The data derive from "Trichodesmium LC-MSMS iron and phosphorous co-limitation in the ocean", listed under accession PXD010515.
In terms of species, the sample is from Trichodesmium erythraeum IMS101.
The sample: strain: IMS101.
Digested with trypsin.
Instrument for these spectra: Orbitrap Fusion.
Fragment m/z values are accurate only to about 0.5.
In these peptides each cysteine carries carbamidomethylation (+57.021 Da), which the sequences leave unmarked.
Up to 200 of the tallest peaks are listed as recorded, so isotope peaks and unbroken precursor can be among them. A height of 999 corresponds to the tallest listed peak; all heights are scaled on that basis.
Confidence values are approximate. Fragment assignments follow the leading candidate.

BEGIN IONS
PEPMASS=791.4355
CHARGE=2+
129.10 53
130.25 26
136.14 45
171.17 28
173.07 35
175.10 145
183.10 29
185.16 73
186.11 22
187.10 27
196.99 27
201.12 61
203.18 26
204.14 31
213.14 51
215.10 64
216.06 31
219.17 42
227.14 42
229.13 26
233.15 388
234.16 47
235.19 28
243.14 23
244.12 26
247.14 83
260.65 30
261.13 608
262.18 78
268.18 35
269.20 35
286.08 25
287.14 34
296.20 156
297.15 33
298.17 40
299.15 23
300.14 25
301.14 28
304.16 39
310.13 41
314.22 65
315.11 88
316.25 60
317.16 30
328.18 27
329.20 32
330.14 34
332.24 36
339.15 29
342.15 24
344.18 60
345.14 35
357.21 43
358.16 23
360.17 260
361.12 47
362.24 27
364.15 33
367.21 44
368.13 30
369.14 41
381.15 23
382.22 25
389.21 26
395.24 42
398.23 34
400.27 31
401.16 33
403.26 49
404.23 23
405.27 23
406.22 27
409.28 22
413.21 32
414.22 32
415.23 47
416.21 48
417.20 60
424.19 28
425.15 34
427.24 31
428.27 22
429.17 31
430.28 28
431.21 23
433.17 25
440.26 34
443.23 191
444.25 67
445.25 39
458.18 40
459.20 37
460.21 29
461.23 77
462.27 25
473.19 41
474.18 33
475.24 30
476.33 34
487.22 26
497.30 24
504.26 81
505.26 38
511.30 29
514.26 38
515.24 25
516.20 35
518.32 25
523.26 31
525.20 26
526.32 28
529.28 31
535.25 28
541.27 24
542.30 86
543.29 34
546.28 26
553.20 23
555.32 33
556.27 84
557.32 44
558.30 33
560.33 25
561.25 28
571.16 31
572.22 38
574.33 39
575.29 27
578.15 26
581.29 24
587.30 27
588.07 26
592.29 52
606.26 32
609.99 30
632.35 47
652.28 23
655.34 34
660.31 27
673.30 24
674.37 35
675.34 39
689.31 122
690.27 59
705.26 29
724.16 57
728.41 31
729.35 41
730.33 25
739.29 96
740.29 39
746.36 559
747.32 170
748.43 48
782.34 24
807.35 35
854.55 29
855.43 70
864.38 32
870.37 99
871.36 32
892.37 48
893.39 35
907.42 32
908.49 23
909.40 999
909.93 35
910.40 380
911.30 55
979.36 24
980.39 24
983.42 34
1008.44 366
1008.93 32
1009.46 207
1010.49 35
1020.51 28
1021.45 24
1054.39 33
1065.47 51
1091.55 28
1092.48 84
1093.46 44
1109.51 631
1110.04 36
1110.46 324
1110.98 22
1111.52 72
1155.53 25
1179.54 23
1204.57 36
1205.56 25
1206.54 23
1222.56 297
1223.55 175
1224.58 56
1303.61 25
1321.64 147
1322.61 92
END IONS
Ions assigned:
175.10  y1
304.16  y2
417.20  y3
504.26  y4
632.35  y5
689.31  y6
746.36  y7
909.40  y8
1008.44  y9
1109.51  y10
1222.56  y11
1321.64  y12
261.13  b2
360.17  b3
473.19  b4
574.33  b5
673.30  b6
1091.55  y10-H2O
1092.48  y10-NH3
1204.57  y11-H2O
1303.61  y12-H2O
243.14  b2-H2O
342.15  b3-H2O
556.27  b5-H2O
655.34  b6-H2O
233.15  a2
361.12  b3 isotope
690.27  y6 isotope
747.32  y7 isotope
1093.46  y10-NH3 isotope
1223.55  y11 isotope
1322.61  y12 isotope
ID: LFVLTVYGGQSIER [very high]
Modifications: none | Chemical formula: C73H116N18O21 | From protein: RNA helicase (Tery_3732, Q10Y86) | Protein positions: 107-120 | Observed mass: 1580.856 Da | Stretches of unproven order: L1-F2